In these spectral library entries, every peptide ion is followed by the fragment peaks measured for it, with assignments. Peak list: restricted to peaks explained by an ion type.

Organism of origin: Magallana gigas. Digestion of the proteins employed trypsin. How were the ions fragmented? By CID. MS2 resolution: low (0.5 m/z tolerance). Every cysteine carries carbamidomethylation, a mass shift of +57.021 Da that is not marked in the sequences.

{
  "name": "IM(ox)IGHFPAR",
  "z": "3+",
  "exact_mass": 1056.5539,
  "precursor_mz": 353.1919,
  "mzs": [120.13, 175.13, 233.21, 245.75, 261.23, 284.82, 314.16, 399.40, 472.89, 490.27, 491.38, 568.28, 569.24],
  "intensities": [1558, 511, 1332, 2315, 3099, 2285, 957, 9653, 10000, 1726, 562, 3181, 791],
  "ann": ["immonium F", "y1", "a2", "y4^2+", "b2", "b5^2+", "y5^2+", "y7^2+", "y8^2+", "y4", "y4 13C", "b5", "b5 13C"]
}
Confidence in the match: 0.99

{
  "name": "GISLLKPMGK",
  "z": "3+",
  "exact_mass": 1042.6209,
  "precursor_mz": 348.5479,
  "mzs": [143.06, 171.10, 216.69, 306.85, 337.38, 342.68, 394.03, 432.27, 433.27, 437.43],
  "intensities": [1074, 1002, 266, 1165, 599, 2854, 397, 782, 217, 10000],
  "ann": ["a2", "b2", "y4^2+", "b6^2+", "y6^2+", "precursor-18^3+", "y7^2+", "y4", "y4 13C", "y8^2+"]
}
Confidence in the match: 0.99

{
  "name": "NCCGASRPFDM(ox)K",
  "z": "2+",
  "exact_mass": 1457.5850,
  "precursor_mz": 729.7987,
  "mzs": [294.18, 592.92, 653.21, 654.30, 720.64, 806.30, 807.26, 896.54, 1024.47, 1025.49, 1050.41, 1148.41, 1149.45, 1165.40, 1166.41, 1184.42, 1185.57],
  "intensities": [2823, 685, 1521, 357, 4246, 1756, 715, 716, 612, 337, 475, 499, 453, 10000, 4538, 525, 359],
  "ann": ["y2", "y10^2+", "y5", "y5 13C", "precursor-18^2+", "b7", "b7 13C", "y7", "y9", "y9 13C", "b9", "b10-17", "b10-17 13C", "b10", "b10 13C", "y10", "y10 13C"]
}
Confidence in the match: 0.99

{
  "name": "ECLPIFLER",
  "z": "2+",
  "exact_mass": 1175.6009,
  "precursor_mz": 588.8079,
  "mzs": [272.14, 290.16, 304.23, 385.22, 387.91, 403.25, 417.31, 418.29, 444.28, 482.18, 564.33, 565.36, 579.96, 595.26, 596.29, 677.47, 742.36, 774.48, 775.50, 855.42, 856.44, 887.58, 888.51, 984.55],
  "intensities": [1412, 444, 1616, 2512, 2771, 654, 2864, 247, 743, 755, 4084, 981, 928, 1138, 226, 508, 2322, 10000, 2712, 1420, 456, 1241, 374, 159],
  "ann": ["b2-18", "b2", "y2", "b3-18", "y6^2+", "b3", "y3", "y3 13C", "y7^2+", "b4-18", "y4", "y4 13C", "precursor-18^2+", "b5-18", "b5-18 13C", "y5", "b6-18", "y6", "y6 13C", "b7-18", "b7-18 13C", "y7", "y7 13C", "b8-18"]
}
Confidence in the match: 0.99

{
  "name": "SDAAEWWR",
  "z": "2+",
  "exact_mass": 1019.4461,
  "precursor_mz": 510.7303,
  "mzs": [175.15, 203.09, 274.21, 317.25, 327.23, 345.26, 361.30, 409.83, 456.20, 467.41, 474.22, 475.26, 501.84, 547.30, 548.32, 642.39, 660.26, 676.34, 677.34, 747.36, 748.38, 818.42, 819.40, 846.34],
  "intensities": [1157, 2205, 2852, 524, 1359, 2360, 3225, 2108, 1781, 552, 3604, 978, 7563, 10000, 1005, 713, 1835, 9990, 1235, 5244, 809, 6494, 790, 1169],
  "ann": ["y1", "b2", "b3", "a4", "b4-18", "b4", "y2", "y6^2+", "b5-18", "y7^2+", "b5", "b5 13C", "precursor-18^2+", "y3", "y3 13C", "b6-18", "b6", "y4", "y4 13C", "y5", "y5 13C", "y6", "y6 13C", "b7"]
}
Confidence in the match: 0.99